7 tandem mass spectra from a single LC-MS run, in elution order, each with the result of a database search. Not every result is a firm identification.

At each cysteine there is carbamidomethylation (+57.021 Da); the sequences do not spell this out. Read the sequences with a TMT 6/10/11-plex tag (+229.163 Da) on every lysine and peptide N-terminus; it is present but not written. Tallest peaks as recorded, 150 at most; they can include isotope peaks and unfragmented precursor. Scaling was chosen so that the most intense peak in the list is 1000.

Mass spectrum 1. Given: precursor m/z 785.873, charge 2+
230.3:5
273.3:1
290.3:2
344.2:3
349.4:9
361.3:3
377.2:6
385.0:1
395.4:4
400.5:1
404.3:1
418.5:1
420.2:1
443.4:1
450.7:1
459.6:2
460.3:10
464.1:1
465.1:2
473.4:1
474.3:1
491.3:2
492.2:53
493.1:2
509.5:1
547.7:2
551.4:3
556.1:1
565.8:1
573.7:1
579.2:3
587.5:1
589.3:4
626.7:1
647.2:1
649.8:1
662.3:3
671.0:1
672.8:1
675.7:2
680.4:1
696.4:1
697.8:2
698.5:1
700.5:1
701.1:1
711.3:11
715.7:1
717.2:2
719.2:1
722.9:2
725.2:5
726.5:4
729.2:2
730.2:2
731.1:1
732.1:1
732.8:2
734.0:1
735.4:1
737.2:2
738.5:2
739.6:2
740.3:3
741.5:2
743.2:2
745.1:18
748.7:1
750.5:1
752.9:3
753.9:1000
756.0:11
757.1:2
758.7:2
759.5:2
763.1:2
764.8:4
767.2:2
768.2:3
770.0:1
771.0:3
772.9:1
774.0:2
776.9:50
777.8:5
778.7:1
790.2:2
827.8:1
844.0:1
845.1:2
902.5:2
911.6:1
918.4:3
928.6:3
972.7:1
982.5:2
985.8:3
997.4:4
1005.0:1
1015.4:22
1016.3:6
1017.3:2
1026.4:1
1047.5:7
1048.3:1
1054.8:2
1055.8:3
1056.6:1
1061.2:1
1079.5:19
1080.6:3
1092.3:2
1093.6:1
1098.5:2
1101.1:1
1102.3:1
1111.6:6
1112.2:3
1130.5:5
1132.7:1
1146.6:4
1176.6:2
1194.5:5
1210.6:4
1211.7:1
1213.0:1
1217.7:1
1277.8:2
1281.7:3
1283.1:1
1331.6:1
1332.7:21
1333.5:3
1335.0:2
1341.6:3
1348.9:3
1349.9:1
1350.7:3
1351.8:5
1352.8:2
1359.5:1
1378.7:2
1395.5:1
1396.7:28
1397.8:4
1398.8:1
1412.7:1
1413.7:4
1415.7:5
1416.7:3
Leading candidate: FDSM(ox)QQEVADR
P(correct): 90%
Chemical formula: C62[13C]4H104N17[15N]O24S; From protein: BAR domain (PAPYR_4423, A0ABQ8UKC2); Taxon: Paratrimastix pyriformis; Residues the ladder does not order: F1-D2, S3-D10
Peak annotations:
ion	m/z
b2	492.2
b10	1396.7
precursor-H2O^2	776.9
b2 M+1	493.1
b10 M+1	1397.8

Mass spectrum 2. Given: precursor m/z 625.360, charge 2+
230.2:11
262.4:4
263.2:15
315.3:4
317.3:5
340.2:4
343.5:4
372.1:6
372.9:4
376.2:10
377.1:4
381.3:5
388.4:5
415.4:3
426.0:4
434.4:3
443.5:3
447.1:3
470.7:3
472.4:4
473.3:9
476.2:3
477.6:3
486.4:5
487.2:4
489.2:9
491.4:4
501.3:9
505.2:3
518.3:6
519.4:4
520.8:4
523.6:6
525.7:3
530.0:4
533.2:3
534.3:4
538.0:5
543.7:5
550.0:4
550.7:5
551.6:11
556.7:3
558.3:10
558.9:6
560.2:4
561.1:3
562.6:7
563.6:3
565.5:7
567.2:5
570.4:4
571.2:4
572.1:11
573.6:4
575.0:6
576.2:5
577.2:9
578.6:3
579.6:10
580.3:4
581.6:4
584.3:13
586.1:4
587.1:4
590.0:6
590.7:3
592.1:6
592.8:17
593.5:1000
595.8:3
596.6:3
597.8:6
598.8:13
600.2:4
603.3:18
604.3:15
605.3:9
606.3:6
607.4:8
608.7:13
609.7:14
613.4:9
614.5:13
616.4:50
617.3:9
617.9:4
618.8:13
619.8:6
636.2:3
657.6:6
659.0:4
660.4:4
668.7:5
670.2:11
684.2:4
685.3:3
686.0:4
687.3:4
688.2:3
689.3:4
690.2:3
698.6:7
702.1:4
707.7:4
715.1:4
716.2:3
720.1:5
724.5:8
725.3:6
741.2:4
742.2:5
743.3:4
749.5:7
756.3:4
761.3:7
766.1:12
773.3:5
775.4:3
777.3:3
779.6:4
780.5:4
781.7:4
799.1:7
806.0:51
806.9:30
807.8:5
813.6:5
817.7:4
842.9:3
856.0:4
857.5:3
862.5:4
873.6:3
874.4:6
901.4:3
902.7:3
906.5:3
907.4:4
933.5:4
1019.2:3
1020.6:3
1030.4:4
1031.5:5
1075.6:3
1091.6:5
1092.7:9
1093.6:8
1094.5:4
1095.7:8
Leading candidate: SAILM(ox)LNSR
P(correct): 60%
Peak annotations:
ion	m/z
precursor-H2O^2	616.4

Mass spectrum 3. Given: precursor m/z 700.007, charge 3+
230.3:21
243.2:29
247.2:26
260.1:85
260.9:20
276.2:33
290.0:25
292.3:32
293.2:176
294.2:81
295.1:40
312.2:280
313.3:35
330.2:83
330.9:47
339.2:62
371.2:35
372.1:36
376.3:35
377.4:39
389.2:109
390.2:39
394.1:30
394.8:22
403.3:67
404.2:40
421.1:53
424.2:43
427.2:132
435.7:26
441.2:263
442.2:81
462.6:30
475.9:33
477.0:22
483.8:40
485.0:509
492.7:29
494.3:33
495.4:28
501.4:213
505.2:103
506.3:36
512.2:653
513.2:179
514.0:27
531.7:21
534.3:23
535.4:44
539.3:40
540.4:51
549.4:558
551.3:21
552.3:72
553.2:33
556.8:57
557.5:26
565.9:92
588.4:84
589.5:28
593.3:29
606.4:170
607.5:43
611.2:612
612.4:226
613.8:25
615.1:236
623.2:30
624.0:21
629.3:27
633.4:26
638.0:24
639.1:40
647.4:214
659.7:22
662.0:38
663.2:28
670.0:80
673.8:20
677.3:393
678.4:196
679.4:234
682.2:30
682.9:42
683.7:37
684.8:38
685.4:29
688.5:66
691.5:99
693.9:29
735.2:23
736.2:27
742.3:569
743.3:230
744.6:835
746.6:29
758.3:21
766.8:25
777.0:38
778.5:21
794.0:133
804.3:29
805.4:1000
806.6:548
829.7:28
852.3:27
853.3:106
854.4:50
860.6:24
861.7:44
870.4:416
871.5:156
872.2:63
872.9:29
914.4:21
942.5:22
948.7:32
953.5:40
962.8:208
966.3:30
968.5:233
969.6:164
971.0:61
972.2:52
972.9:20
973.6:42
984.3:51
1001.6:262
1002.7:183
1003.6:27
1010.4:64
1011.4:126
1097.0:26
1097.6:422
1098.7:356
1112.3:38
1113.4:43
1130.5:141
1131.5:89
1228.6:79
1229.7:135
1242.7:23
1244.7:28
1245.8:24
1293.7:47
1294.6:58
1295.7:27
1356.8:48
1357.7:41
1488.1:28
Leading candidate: FQTAQYEMQMVAEHR
P(correct): 99%
Chemical formula: C88[13C]4H141N24[15N]O27S2; From protein: Uncharacterized protein (PAPYR_3497, A0ABQ8UMQ0); Taxon: Paratrimastix pyriformis; Residues the ladder does not order: F1-Q2
Peak annotations:
ion	m/z
y2	312.2
y3	441.2
y4	512.2
y5	611.2
y6	742.3
y7	870.4
y8	1001.6
y8^2	501.4
y9	1130.5
y9^2	565.9
y10	1293.7
y10^2	647.4
b2	505.2
b3	606.4
b4	677.3
b5	805.4
b6	968.5
b6^2	485.0
b7	1097.6
b7^2	549.4
b8	1228.6
b8^2	615.1
b10^2	744.6
b11^2	794.0
b14^2	962.8
b3-H2O	588.4
b9-H2O^2	670.0
y3 M+1	442.2
b2 M+1	506.3
y4 M+1	513.2
b3-H2O M+1	589.5
b3 M+1	607.5
y5 M+1	612.4
b4 M+1	678.4
y6 M+1	743.3
y7 M+1	871.5
b6 M+1	969.6
y8 M+1	1002.7
b7 M+1	1098.7
y9 M+1	1131.5

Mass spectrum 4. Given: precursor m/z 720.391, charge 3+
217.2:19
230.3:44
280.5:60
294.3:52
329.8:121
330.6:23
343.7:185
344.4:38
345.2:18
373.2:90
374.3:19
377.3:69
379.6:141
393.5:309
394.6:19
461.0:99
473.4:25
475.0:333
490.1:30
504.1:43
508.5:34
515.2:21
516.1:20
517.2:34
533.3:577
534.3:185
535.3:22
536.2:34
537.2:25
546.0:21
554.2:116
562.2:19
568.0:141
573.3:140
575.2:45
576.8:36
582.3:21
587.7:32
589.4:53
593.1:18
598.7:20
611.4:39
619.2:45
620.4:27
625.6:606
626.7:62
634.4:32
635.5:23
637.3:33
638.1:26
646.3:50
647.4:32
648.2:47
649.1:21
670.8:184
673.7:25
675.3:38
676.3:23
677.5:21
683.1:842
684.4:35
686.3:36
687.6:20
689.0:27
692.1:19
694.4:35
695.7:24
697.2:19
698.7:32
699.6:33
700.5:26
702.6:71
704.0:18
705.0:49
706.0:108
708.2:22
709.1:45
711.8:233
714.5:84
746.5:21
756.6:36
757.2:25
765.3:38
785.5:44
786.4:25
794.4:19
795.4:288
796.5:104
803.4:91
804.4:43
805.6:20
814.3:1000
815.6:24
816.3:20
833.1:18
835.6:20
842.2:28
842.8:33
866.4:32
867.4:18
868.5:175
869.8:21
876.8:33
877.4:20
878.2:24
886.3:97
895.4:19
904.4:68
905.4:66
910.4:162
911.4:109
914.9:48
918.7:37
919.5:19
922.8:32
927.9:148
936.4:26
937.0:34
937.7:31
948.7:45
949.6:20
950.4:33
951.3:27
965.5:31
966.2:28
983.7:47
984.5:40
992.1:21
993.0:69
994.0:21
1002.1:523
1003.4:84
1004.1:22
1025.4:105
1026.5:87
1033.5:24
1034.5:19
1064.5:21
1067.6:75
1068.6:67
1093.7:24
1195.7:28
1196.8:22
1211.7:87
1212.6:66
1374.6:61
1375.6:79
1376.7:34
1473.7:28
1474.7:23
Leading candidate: KVVYWDDFDGSTIR
P(correct): 99%
Chemical formula: C94[13C]8H153N21[15N]2O28; From protein: Cilia- and flagella-associated protein 52 (PAPYR_7297, A0ABQ8UDE3); Taxon: Paratrimastix pyriformis; Residues the ladder does not order: K1-V2, G10-S11, T12-R14
Peak annotations:
ion	m/z
y5	533.3
y6	648.2
y7	795.4
y8	910.4
y9	1025.4
y10	1211.7
y11	1374.6
y12	1473.7
b2^2	343.7
b3	785.5
b3^2	393.5
b4	948.7
b4^2	475.0
b5^2	568.0
b6^2	625.6
b7^2	683.1
b9^2	814.3
b11^2	886.3
b12-H2O^2 or b12-NH3^2	927.9
precursor-H2O^3	714.5
y5 M+1	534.3
y6 M+1	649.1
b3 M+1	786.4
y7 M+1	796.5
y8 M+1	911.4
b4 M+1	949.6
y9 M+1	1026.5
y10 M+1	1212.6
y12 M+1	1474.7

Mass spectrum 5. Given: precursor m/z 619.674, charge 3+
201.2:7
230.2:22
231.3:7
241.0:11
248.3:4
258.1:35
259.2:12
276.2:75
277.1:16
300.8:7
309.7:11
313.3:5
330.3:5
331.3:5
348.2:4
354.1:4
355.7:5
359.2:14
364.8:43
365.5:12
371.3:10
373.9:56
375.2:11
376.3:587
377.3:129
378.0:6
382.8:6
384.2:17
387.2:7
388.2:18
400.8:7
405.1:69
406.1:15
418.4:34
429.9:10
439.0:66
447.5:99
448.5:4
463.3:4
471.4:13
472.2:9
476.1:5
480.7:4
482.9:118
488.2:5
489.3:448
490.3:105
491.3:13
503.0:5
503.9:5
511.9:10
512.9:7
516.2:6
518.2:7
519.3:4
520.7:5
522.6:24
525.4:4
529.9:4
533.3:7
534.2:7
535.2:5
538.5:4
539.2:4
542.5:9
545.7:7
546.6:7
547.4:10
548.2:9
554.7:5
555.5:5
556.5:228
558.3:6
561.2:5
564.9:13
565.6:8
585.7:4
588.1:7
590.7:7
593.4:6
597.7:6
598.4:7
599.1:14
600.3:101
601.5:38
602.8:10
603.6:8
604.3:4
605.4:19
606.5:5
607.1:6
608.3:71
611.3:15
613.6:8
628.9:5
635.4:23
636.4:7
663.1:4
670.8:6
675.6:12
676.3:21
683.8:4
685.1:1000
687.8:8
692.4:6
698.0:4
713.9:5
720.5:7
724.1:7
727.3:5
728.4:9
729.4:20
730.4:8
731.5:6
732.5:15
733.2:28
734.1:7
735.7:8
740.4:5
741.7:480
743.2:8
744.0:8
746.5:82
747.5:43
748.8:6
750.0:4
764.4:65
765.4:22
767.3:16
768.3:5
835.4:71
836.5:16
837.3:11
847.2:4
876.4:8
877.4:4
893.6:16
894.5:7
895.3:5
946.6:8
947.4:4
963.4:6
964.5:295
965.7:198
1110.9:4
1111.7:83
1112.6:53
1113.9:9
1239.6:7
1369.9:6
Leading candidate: EYLEAEFQELK
P(correct): 99%
Chemical formula: C80[13C]8H135N15[15N]2O26; From protein: 5'-3' exoribonuclease 2 (PAPYR_5818, A0ABQ8UNX3); Taxon: Paratrimastix pyriformis; Residues the ladder does not order: E1-L3, Q8-E9
Peak annotations:
ion	m/z
y1	376.3
y2	489.3
y4	746.5
y4^2	373.9
y5^2	447.5
b3	635.4
b4	764.4
b5	835.4
b5^2	418.4
b6	964.5
b6^2	482.9
b7	1111.7
b7^2	556.5
b9^2	685.1
b10^2	741.7
y3-H2O	600.3
y4-NH3	729.4
y1 M+1	377.3
y2 M+1	490.3
y3-H2O M+1	601.5
b3 M+1	636.4
y4-NH3 M+1	730.4
y4 M+1	747.5
b4 M+1	765.4
b5 M+1	836.5
b7 M+1	1112.6

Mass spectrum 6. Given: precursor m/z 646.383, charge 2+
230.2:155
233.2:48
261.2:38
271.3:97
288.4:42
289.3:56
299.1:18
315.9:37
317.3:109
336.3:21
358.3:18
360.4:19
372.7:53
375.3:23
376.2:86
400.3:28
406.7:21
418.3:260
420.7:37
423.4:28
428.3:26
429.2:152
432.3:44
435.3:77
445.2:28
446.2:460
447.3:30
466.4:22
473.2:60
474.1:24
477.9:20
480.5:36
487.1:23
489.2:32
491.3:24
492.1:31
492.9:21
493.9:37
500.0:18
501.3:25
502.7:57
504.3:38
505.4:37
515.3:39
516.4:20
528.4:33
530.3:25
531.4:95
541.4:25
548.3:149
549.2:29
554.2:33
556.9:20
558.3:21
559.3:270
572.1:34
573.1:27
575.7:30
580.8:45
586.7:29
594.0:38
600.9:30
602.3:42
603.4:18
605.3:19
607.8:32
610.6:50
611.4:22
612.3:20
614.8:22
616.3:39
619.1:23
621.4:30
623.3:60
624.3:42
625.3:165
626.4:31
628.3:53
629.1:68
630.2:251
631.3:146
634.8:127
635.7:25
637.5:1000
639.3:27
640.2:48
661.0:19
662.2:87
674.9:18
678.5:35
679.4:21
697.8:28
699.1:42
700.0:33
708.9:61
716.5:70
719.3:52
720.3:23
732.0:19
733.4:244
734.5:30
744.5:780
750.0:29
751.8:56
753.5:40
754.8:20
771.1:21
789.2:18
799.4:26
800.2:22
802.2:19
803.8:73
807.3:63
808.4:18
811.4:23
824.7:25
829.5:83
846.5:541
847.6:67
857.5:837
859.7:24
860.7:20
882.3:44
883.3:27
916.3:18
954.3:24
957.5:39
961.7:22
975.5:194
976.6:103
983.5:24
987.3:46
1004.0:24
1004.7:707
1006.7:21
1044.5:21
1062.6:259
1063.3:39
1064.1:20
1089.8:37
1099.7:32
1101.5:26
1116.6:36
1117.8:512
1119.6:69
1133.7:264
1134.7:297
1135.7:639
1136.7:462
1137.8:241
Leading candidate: SELANLFLR
P(correct): 99%
Chemical formula: C56[13C]4H99N14[15N]O16; From protein: Uncharacterized protein (PAPYR_8911, A0ABQ8UF47); Taxon: Paratrimastix pyriformis; Residues the ladder does not order: none
Peak annotations:
ion	m/z
y3	435.3
y4	548.3
y6	733.4
y7	846.5
y8	975.5
b1	317.3
b2	446.2
b3	559.3
b4	630.2
b5	744.5
b6	857.5
b7	1004.7
b8	1117.8
b2-H2O	428.3
b2-NH3	429.2
b3-H2O	541.4
b8-H2O	1099.7
a3	531.4
a2 or y3-NH3	418.3
y7-NH3 or a6	829.5
precursor-H2O^2	637.5
b2 M+1	447.3
y4 M+1	549.2
y6 M+1	734.5
y7 M+1	847.6
y8 M+1	976.6

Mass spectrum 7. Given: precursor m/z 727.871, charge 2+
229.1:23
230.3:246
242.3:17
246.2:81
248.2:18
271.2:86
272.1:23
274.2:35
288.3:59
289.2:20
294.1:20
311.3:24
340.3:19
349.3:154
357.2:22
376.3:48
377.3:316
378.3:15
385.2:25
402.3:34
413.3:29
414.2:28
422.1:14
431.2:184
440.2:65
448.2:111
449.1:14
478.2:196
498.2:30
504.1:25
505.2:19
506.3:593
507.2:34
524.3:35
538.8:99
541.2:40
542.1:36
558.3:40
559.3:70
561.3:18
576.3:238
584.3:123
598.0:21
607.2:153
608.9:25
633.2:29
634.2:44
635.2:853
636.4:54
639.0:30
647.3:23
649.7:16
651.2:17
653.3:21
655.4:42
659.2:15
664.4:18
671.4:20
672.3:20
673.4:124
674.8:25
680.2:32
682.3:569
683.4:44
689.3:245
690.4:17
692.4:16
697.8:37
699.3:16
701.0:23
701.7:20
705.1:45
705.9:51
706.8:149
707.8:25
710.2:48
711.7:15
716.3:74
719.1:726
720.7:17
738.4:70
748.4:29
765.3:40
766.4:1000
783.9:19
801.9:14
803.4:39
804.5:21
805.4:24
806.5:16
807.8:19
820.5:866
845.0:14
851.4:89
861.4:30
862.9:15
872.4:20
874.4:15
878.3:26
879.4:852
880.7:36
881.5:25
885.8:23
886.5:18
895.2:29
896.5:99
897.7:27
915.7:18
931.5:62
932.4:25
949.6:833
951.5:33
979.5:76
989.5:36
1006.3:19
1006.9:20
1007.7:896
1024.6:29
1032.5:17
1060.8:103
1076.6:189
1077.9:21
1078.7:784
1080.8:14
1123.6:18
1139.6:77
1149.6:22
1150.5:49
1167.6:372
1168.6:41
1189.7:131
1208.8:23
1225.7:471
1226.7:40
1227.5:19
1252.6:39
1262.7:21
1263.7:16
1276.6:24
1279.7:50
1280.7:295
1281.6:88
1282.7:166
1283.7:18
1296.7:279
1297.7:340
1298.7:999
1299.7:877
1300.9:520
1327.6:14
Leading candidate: FEEMLQCLR
P(correct): 99%
Chemical formula: C60[13C]4H104N15[15N]O18S2; From protein: Aspartate aminotransferase (PAPYR_930, A0ABQ8UXL7); Taxon: Paratrimastix pyriformis; Residues the ladder does not order: none
Peak annotations:
ion	m/z
y2	288.3
y3	448.2
y4	576.3
y5	689.3
y6	820.5
y7	949.6
y8	1078.7
b1	377.3
b2	506.3
b3	635.2
b4	766.4
b5	879.4
b6	1007.7
b7	1167.6
b8	1280.7
y2-NH3	271.2
y3-NH3	431.2
y4-NH3	559.3
y7-H2O	931.5
b4-H2O	748.4
b6-H2O	989.5
b7-H2O	1149.6
b7-NH3	1150.5
b8-H2O	1262.7
a1	349.3
a2	478.2
a3	607.2
a5	851.4
precursor-H2O^2	719.1
b1 M+1	378.3
y3 M+1	449.1
b2 M+1	507.2
b3 M+1	636.4
y5 M+1	690.4
b7 M+1	1168.6
b8 M+1	1281.6

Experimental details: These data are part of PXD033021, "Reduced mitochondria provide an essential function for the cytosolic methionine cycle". The biological material was derived from Paratrimastix pyriformis. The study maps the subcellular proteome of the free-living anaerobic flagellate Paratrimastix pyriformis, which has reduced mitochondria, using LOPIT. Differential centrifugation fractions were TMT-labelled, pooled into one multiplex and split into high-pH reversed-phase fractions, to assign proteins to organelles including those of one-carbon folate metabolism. Sample details: material: cells; tmt channels: differential centrifugation subcellular fractions (LOPIT). Proteolytic enzyme: trypsin. Mass spectrometer: Orbitrap Fusion. Fragmentation method: CID. Fragment m/z values are accurate only to about 0.5.